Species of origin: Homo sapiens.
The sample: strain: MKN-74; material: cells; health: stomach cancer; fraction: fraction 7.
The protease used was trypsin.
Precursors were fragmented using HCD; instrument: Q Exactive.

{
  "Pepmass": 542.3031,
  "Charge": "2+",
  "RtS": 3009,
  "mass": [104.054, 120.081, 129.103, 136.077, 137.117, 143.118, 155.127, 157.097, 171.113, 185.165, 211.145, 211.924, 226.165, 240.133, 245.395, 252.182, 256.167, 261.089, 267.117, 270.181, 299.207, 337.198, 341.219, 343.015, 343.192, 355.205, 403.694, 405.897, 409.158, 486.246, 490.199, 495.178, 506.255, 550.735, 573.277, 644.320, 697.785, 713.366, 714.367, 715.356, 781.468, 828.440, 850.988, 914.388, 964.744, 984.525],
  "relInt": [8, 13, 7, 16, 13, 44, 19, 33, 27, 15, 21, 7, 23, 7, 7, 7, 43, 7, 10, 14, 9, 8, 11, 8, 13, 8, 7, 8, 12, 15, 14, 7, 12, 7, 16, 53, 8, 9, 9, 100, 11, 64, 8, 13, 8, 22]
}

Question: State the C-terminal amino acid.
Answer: Lysine [K].

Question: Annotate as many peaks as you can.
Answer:
- y1+ +K[Label:13C(6)15N(2)], 155.127
- y2+ +A, 226.165
- y3+ +E, 355.205
- y4+ +M, 486.246
- y5+ +S, 573.277
- y6+ +A, 644.320
- y7+ +A, 715.356
- y8+ +L, 828.440
- y10+ +GV, 984.525
- b2+ +VG, 157.097
- b3+ +V, 256.167
- y1-H2O+, 137.117
- y3-H2O+, 337.198
- a2+, 129.103
- ME internal, 261.089
- GVL internal, 270.181
- GVLA internal, 341.219
- imm(M), 104.054

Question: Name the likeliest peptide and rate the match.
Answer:
- VGVLAASMEAK[Label:13C(6)15N(2)] | 0.99

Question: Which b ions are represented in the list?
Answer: b2 and b3.

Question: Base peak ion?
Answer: The peak at m/z 715.356 is assigned to y7+, which represents the last 7 residues (AASMEAK), charge 1+.

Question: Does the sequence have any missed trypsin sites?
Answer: There are none.